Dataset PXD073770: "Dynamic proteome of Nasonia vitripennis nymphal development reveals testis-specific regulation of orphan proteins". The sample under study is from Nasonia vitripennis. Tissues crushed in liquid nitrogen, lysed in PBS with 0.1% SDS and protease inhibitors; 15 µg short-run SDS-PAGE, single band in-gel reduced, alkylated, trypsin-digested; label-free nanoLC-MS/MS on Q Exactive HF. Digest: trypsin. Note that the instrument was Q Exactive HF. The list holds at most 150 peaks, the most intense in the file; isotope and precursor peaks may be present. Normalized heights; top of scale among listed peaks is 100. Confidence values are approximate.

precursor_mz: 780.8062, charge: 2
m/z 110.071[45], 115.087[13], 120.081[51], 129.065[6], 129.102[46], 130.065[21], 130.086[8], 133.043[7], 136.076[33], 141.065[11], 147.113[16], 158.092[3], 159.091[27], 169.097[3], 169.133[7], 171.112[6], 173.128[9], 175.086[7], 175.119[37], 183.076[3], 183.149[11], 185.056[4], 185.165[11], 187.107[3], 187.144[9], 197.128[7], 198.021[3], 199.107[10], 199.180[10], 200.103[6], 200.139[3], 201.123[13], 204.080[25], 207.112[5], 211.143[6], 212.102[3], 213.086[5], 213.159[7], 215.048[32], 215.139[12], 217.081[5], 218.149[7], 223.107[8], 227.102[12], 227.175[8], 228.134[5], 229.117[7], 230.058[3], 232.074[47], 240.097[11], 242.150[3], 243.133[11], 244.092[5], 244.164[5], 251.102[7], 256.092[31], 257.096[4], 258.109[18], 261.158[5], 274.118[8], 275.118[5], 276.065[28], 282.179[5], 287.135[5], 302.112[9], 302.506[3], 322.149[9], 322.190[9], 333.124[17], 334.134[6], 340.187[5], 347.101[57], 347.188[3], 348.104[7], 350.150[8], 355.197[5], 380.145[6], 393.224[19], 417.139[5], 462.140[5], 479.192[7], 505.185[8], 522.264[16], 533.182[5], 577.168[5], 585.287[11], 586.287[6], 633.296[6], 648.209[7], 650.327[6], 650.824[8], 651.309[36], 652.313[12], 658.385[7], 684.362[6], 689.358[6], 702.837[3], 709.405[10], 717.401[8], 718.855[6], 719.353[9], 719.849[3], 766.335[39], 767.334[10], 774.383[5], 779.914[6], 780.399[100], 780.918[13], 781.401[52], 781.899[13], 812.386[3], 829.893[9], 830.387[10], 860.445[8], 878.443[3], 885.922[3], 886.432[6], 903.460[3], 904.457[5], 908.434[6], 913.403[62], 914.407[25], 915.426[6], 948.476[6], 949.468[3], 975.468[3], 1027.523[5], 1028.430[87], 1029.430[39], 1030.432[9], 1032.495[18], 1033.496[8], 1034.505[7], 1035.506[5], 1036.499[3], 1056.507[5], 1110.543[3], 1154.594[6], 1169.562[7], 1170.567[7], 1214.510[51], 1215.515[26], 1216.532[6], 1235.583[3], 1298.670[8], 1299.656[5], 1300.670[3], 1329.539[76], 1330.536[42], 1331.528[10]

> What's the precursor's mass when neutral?
1559.598 Da, the result of (m/z minus 1.00728) times 2.

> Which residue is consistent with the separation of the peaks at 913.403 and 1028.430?
The two peaks differ by 115.027; this matches aspartate (D), residue mass 115.027.

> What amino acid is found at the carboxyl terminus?
Arginine [R].

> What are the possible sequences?
AC[Carbamidomethyl]DWDFDEEAFR
How sure: 0.99

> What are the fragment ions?
175.119: y1+
322.190: y2+
393.224: y3+
522.264: y4+
651.309: y5+
766.335: y6+
913.403: y7+
1028.430: y8+
1214.510: y9+
1329.539: y10+
232.074: b2+
347.101: b3+
533.182: b4+
648.209: b5+
158.092: y1-NH3+
633.296: y5-H2O+
204.080: a2+
505.185: a4+
274.118: internal DW-CO
276.065: internal C[Carbamidomethyl]D
302.112: internal DW
417.139: internal DWD
462.140: internal C[Carbamidomethyl]DW
577.168: internal C[Carbamidomethyl]DWD
120.081: immonium F
133.043: immonium C(cam)
159.091: immonium W
348.104: b3+ isotope
652.313: y5+ isotope
767.334: y6+ isotope
914.407: y7+ isotope
1029.430: y8+ isotope
1030.432: y8+ 2nd isotope
1215.515: y9+ isotope
1330.536: y10+ isotope
1331.528: y10+ 2nd isotope